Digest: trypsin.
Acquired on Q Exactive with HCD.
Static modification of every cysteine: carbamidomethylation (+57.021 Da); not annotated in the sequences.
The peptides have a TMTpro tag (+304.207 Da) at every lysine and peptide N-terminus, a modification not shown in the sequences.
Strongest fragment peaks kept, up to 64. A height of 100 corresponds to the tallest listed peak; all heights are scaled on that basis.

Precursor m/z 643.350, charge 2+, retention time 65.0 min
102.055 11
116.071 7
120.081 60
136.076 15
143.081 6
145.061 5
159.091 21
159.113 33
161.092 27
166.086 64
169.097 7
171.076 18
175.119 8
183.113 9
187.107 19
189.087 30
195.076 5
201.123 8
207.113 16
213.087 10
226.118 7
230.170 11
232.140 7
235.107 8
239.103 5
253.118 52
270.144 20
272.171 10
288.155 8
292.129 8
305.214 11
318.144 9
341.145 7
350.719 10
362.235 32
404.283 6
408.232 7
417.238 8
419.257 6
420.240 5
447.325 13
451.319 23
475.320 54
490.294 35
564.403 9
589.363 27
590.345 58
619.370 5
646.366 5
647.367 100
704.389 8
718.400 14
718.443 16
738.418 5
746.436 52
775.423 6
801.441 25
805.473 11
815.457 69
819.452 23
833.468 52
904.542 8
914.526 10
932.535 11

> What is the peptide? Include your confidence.
GIDGVSVTSF
Confidence in the match: 99%

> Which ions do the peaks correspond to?
  166.09 y1
  253.12 y2
  362.24 b1
  475.32 b2
  590.35 b3
  647.37 b4
  746.44 b5
  833.47 b6
  932.54 b7
  235.11 y2-H2O
  815.46 b6-H2O
  914.53 b7-H2O
  447.33 a2
  619.37 a4
  718.44 a5
  805.47 a6
  904.54 a7
  159.11 VS-CO internal
  161.09 TS-CO internal
  169.10 VS-H2O internal
  171.08 TS-H2O internal
  183.11 VT-H2O internal
  187.11 VS internal
  189.09 TS internal
  201.12 VT internal
  270.14 SVT-H2O internal
  288.16 SVT internal
  120.08 immonium F
  305.21 tag ion